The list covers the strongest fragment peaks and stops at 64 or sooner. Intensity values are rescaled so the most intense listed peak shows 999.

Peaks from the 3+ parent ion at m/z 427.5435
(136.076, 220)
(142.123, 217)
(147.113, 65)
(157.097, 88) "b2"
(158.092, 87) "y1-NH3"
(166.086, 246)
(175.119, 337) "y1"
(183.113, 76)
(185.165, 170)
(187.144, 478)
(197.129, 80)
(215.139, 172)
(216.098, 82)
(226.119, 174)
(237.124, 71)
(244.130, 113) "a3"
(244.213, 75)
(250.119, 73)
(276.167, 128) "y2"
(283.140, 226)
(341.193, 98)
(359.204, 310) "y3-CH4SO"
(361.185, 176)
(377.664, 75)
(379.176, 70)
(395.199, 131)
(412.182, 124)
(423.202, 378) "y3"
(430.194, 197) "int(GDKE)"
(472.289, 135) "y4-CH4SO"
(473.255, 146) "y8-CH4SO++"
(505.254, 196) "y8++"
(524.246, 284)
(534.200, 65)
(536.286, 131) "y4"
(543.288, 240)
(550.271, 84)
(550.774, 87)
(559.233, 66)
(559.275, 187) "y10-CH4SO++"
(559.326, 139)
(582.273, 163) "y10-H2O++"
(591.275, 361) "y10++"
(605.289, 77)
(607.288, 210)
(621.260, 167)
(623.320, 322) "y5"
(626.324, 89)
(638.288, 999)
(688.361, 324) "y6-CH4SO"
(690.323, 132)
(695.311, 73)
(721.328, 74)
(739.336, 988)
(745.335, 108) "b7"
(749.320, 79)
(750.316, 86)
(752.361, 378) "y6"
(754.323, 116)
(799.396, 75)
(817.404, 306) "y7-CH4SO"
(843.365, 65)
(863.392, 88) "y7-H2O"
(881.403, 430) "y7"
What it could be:
* VGDKEESIM[Oxidation]TR (near certain)
Chemical formula: C51H89N15O21S | Error: +0.7 ppm | Explained intensity: 40% | Cleavages seen: 10 of 10 | From protein: H(+)-transporting two-sector ATPase (EHI_043010, A0A8U0WNY3) | Organism: Entamoeba histolytica | Neutral mass: 1279.609 Da
Probable second peptide in the scan: ITNYGER, 2+, precursor 426.71. Ions: b2 215.139, y3 361.185, y4 524.246, y5 638.288, y6 739.336

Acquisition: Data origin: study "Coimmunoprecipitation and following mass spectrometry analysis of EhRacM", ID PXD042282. The sample analysed here came from Entamoeba histolytica HM-1:IMSS. Recorded for this sample: strain: HM-1:IMSS; material: trophozoites; genotype: empty vector (pEhEx-HA mock); treatment: DSP crosslinking; medium: BIS medium; extract: anti-HA co-immunoprecipitation eluate. The proteins had been digested by trypsin. What were the spectra measured on? Orbitrap Fusion Lumos.